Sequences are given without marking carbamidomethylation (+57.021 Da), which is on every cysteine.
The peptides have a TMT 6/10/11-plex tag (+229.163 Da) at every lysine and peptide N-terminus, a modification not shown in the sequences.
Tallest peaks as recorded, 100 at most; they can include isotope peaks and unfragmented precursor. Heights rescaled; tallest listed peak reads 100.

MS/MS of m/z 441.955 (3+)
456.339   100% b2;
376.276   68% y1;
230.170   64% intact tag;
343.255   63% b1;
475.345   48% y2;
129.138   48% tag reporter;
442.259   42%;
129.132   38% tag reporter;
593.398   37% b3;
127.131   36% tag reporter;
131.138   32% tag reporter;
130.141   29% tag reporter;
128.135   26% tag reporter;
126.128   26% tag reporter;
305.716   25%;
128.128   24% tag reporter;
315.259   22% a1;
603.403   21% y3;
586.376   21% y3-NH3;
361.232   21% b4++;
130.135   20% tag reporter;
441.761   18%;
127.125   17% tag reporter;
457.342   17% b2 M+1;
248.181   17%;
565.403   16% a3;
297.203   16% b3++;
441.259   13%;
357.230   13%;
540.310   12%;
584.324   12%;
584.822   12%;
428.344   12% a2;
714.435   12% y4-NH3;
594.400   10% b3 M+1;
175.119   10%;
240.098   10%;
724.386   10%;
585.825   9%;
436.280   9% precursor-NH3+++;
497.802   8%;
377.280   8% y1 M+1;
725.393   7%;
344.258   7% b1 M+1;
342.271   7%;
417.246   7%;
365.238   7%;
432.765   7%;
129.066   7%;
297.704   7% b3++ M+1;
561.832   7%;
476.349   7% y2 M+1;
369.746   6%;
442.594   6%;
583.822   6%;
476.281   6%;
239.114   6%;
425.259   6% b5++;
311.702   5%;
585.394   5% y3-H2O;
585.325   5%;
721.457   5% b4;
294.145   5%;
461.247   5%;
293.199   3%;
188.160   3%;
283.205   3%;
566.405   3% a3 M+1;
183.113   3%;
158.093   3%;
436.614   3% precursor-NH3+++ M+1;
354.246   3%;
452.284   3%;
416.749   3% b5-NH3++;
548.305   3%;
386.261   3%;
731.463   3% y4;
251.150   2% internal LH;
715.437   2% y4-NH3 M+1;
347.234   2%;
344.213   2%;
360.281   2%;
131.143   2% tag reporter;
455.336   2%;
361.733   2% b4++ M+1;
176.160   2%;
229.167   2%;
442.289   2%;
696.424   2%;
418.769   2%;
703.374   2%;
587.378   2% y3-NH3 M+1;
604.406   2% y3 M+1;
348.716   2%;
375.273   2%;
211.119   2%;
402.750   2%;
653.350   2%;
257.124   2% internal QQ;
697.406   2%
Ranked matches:
1. ILHQQVK (very strong, 99%)
Modifications: only the fixed ones
Matched intensity: 71%
Cleavages seen: 6 of 6
Protein match: Vam6/Vps39-like protein (VPS39, Q96JC1)
Position in protein: 837-843
Neutral mass: 1322.843 Da
Residues the ladder does not order: none

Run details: This sample is of Homo sapiens origin. Conditions of this sample: material: lung tissue; clinical group: never-smoker lung adenocarcinoma without EGFR or ALK alteration; extract: tryptic peptides, high-pH reversed-phase fraction, global proteome; fraction: 21. Protein cleavage by trypsin. Spectra were recorded on Q Exactive using HCD fragmentation.